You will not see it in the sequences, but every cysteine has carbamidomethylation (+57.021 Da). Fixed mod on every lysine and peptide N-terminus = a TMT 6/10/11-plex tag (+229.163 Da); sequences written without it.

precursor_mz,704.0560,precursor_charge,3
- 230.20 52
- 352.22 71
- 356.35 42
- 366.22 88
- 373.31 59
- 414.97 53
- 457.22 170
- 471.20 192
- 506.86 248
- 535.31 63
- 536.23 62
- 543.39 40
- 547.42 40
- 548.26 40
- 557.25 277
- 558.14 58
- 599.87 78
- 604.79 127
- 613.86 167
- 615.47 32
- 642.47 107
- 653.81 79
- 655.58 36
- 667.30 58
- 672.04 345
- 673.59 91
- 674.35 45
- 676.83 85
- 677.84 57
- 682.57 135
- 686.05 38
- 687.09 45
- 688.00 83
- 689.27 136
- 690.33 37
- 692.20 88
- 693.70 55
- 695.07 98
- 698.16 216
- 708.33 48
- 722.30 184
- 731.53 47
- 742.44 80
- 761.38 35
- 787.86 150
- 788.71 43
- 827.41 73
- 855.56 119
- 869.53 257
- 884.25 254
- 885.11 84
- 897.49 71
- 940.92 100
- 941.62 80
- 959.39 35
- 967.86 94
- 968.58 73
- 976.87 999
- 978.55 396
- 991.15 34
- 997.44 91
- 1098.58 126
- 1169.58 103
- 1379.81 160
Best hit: SGKPIATIGCMYPTR (99%)
Monoisotopic mass: 2109.1480 Da
Error: -0.9 ppm
Intensity explained: 35%
Bonds covered: 11 of 14
From protein: Uncharacterized protein (PAPYR_6507, A0ABQ8UK53)
Residues whose order the peaks leave open: G2-K3, P4-I5, P13-T14
Interpreted peaks:
366.22  b3++
373.31  y3
506.86  b6++
557.25  b7++
613.86  b8++
667.30  y5
698.16  prec-H2O+++
722.30  b10++
731.53  b3
787.86  b11++
827.41  y6
884.25  y7
885.11  y7 13C
897.49  y14++
941.62  b5
968.58  b14++
997.44  y8
1098.58  y9
1169.58  y10
1379.81  y12

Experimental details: The sample was sourced from Paratrimastix pyriformis. Sample details: material: cells; tmt channels: differential centrifugation subcellular fractions (LOPIT). Enzymatic digestion was performed using trypsin. Run on Orbitrap Fusion, fragmented with CID. Low-resolution MS/MS; allow 0.5 m/z on fragment masses.